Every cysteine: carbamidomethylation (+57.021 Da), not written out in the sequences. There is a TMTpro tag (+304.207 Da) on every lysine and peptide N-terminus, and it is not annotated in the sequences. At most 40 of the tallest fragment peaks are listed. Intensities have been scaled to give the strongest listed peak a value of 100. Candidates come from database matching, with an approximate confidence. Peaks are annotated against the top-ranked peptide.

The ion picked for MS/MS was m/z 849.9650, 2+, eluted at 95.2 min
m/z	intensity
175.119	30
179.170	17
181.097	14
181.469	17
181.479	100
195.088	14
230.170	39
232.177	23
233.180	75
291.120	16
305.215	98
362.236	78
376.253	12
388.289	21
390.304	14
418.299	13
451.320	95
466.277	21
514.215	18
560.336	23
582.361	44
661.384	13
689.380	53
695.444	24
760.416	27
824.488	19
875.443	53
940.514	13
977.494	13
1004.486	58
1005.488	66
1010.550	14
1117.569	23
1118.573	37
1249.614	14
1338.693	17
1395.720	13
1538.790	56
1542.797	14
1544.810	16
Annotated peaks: y1 +K (451.320); y2 +M (582.361); y3 +L (695.444); y4 +E (824.488); y6 +AD (1010.550); b1 +G (362.236); b3 +PT (560.336); b4 +E (689.380); b5 +A (760.416); b6 +D (875.443); b7 +E (1004.486); b8 +L (1117.569); a4 (661.384); internal PTEAD (514.215); intact tag (305.215); b7 iso1 (1005.488)
Peptide: GPTEADELMK
Conf.: high, 99%
Mods: only the fixed ones | Calculated monoisotopic mass: 1697.9155 Da | Error: -0.0 ppm | Explained intensity: 53% | Backbone bonds with an ion: 8 of 9 | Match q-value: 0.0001 | Precursor neutral mass: 1697.915 Da

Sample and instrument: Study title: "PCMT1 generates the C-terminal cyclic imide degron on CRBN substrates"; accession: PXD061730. Species listed for the study: Homo sapiens and Mus musculus. Experimental condition: run type: fraction series; material: hippocampus; tmt channels: wild type and Crbn knockout mice (4 each); fraction: 14. The proteins were cleaved with trypsin. Mass spectrometer Orbitrap Eclipse, fragmentation HCD.